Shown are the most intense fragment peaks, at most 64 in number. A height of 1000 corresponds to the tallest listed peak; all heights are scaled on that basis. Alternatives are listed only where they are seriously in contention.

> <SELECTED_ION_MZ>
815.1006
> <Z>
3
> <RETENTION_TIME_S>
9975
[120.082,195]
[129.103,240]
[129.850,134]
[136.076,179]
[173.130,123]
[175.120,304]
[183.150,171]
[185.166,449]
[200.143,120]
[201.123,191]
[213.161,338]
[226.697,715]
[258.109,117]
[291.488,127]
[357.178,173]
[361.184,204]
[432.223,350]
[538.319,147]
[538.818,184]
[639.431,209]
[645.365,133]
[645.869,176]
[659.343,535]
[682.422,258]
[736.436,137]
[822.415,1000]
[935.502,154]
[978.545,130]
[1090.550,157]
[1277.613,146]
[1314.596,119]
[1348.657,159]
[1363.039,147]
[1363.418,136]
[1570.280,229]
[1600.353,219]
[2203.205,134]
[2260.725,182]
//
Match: LVVEQLLNSVANNNIYNIAADR (very likely)
Precursor error: -2.7 ppm
Explained intensity: 49%
Protein's organism: Homo sapiens
Precursor neutral mass: 2442.280 Da
Cleavage: one end was not made by the enzyme
Peak assignments:
- 175.120: y(1)
- 361.184: y(3)
- 432.223: y(4)
- 659.343: y(6)
- 822.415: y(7)
- 935.502: y(8)
- 1277.613: y(11)
- 1348.657: y(12)
- 213.161: b(2)
- 682.422: b(6)
- 185.166: a(2)
- 258.109: int. EQ
- 357.178: int. VEQ
- 136.076: imm Y

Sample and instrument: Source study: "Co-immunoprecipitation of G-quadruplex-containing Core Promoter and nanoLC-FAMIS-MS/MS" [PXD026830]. The origin of the sample is Homo sapiens. Recorded for this sample: strain: HEK293T; material: nuclear extract; extract: pull-down with biotinylated G4-containing core promoter DNA; treatment: vehicle (DMSO). Digestion of the proteins employed trypsin. Spectra from Orbitrap Exploris 480, fragmentation method HCD.